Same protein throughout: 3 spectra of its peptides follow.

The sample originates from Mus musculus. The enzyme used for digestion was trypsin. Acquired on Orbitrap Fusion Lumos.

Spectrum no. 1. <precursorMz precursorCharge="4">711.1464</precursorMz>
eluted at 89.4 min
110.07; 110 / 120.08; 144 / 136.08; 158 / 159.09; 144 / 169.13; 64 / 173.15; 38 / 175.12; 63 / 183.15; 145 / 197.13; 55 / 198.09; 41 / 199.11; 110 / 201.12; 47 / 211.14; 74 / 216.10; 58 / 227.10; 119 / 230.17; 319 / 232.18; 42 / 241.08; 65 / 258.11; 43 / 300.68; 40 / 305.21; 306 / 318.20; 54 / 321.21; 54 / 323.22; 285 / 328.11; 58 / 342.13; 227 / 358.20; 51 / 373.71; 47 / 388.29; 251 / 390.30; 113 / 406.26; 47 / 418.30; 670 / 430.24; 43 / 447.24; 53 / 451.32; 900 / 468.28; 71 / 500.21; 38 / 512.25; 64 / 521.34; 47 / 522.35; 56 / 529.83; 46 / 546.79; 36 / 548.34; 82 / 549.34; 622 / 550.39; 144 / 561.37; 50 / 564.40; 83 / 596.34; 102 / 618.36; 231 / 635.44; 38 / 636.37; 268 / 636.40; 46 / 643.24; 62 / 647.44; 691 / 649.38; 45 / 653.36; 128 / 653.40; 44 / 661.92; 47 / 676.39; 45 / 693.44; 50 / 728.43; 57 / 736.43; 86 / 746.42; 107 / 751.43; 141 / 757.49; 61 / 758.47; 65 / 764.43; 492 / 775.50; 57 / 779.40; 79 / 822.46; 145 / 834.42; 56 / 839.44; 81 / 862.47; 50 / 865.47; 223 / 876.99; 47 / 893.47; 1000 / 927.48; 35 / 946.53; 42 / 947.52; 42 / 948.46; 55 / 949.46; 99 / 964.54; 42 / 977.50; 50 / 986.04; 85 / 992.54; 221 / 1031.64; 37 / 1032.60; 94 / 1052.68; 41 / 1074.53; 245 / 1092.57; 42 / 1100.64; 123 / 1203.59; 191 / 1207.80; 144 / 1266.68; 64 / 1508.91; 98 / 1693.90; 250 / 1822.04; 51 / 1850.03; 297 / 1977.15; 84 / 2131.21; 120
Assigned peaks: y1 (451.32); y2 (550.39); y3 (647.44); y4 (775.50); y5 (1207.80); y6++ (661.92); y7 (1508.91); y9++ (876.99); y10 (1850.03); b1 (418.30); b2 (549.34); b3 (636.37); b4 (764.43); b5 (893.47); b6 (992.54); y4-H2O (757.49); y4-NH3 (758.47); b3-H2O (618.36); b4-H2O (746.42); a1 (390.30); a2 (521.34); a4 (736.43); a5 (865.47); a6 (964.54); int(VP-CO) (169.13); int(VP) (197.13); int(SQ-H2O) (198.09); int(PE-CO) (199.11); int(SQ) (216.10); int(PE) (227.10); int(QE) (258.11); int(PED) (342.13); int(DK[TMTpro]) (548.34); int(K[TMTpro]Q) (561.37); int(PEDWD) (643.24); int(DK[TMTpro]Q) (676.39); int(WDK[TMTpro]Q) (862.47); imm(W) (159.09); intact tag (305.21)
Sequence: [TMTpro]-LMSQEVPEDWDK[TMTpro]QPVK[TMTpro]
Probability: 99%

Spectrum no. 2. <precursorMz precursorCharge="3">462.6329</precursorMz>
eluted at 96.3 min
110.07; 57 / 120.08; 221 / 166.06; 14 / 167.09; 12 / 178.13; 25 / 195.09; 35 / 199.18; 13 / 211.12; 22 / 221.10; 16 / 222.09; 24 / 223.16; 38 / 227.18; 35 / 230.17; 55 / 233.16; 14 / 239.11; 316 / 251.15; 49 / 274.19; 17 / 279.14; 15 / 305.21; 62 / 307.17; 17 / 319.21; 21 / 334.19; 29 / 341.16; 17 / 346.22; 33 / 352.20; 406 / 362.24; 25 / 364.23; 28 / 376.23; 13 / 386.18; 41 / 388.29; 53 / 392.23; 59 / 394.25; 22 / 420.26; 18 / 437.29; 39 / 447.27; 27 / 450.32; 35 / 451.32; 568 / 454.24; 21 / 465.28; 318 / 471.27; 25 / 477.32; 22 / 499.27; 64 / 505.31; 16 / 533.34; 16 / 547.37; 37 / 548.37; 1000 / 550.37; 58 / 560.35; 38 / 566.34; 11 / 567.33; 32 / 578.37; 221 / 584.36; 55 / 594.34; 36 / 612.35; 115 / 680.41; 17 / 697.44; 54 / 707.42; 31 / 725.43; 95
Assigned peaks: y1 (451.32); y2 (548.37); b2 (239.11); b3 (352.20); b4 (465.28); b5 (578.37); b6 (725.43); b2-H2O (221.10); b3-H2O (334.19); b4-H2O (447.27); b5-H2O (560.35); b6-H2O (707.42); a2 (211.12); a4 (437.29); a5 (550.37); a6 (697.44); int(IL-CO) (199.18); int(HI-CO) (223.16); int(IL) (227.18); int(HI) (251.15); int(HIL) (364.23); int(HILL) (477.32); imm(H) (110.07); imm(F) (120.08); intact tag (305.21)
Sequence: THILLFLPK[TMTpro]
Probability: 99%

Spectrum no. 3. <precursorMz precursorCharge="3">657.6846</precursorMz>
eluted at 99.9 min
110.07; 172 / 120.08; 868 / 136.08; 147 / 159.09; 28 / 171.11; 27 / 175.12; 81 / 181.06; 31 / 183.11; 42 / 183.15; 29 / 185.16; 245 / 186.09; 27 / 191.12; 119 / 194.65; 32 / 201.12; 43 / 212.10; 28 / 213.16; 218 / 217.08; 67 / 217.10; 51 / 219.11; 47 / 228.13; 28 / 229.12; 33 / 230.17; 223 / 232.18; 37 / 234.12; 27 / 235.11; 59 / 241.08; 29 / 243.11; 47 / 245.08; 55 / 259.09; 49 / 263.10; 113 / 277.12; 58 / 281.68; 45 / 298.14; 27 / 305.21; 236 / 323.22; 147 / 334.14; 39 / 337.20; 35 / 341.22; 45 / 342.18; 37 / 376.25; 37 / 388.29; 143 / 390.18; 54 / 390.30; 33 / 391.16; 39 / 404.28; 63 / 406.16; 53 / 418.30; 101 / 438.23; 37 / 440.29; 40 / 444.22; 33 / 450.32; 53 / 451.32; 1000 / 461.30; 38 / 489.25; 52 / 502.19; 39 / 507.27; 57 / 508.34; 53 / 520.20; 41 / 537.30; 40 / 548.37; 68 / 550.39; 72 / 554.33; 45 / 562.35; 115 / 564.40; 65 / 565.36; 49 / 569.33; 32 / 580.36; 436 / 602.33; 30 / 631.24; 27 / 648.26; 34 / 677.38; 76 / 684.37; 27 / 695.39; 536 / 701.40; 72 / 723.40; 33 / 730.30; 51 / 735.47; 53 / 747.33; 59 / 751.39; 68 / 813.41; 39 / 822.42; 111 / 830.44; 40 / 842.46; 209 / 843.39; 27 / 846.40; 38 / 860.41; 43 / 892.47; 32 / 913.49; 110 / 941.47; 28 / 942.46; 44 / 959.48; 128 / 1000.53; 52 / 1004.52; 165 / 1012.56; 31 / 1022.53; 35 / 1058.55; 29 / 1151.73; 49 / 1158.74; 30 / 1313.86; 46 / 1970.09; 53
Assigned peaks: y1 (451.32); y2 (580.36); y3 (695.39); y4 (842.46); y5 (913.49); y6 (1012.56); b2 (213.16); b5 (440.29); b6 (554.33); b7 (701.40); b8 (830.44); b9 (959.48); b10 (1058.55); y2-H2O (562.35); y2-H2O++ (281.68); y3-H2O (677.38); b6-NH3 (537.30); b7-NH3 (684.37); b8-NH3 (813.41); b9-H2O (941.47); b9-NH3 (942.46); a2 (185.16); int(VA) (171.11); int(AN) (186.09); int(AF-CO) (191.12); int(EV-CO) (201.12); int(DE-CO) (217.08); int(AF) (219.11); int(VGA) (228.13); int(EV) (229.12); int(FD-CO) (235.11); int(EE-H2O) (241.08); int(GAN) (243.11); int(DE) (245.08); int(EE) (259.09); int(FD) (263.10); int(FE) (277.12); int(AFD) (334.14); int(LVGA) (341.22); int(VGAN) (342.18); int(GANF) (390.18); int(NFE) (391.16); int(FEE) (406.16); int(NFEE) (520.20); imm(F) (120.08); intact tag (305.21)
Sequence: VLVGANFEEVAFDEK[TMTpro]
Probability: 99%

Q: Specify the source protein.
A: Protein disulfide-isomerase (P4hb, P09103).

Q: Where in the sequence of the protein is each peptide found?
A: THILLFLPK (257-265), LMSQEVPEDWDKQPVK (357-372), VLVGANFEEVAFDEK (373-387).

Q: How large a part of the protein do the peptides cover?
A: 40 of 509 residues covered (8%).